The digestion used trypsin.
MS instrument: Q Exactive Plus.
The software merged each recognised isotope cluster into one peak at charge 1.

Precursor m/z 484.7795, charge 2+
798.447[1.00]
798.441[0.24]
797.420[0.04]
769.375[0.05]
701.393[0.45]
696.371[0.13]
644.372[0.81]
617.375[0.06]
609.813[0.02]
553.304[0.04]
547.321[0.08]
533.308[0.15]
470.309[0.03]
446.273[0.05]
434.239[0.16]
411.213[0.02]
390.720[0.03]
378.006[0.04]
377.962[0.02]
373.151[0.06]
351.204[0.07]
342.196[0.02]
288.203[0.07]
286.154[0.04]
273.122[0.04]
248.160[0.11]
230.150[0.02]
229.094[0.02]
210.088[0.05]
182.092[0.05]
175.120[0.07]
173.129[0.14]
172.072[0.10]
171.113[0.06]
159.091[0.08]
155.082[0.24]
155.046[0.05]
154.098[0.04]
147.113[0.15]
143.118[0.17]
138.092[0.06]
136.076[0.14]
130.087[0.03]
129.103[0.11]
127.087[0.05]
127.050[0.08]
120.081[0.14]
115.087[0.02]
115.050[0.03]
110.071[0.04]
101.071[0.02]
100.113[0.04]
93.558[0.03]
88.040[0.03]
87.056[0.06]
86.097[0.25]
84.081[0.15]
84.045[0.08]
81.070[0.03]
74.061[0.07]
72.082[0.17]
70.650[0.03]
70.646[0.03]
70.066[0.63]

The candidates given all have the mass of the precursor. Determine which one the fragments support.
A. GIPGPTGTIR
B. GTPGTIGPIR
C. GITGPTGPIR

A, GIPGPTGTIR. Matched b and y ions stand at 9 for A, 2 for B and 4 for C.

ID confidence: firm
Ion assignments: 70.066 immonium P, 74.061 immonium T, 86.097 immonium L/I, 127.087 PG-28 internal, 143.118 a2, 155.082 PG internal, 171.113 b2, 175.120 y1, 288.203 y2, 342.196 y7-18(2+), 351.204 y7(2+), 390.720 y8-18(2+), 446.273 y4, 547.321 y5, 644.372 y6, 701.393 y7, 798.447 y8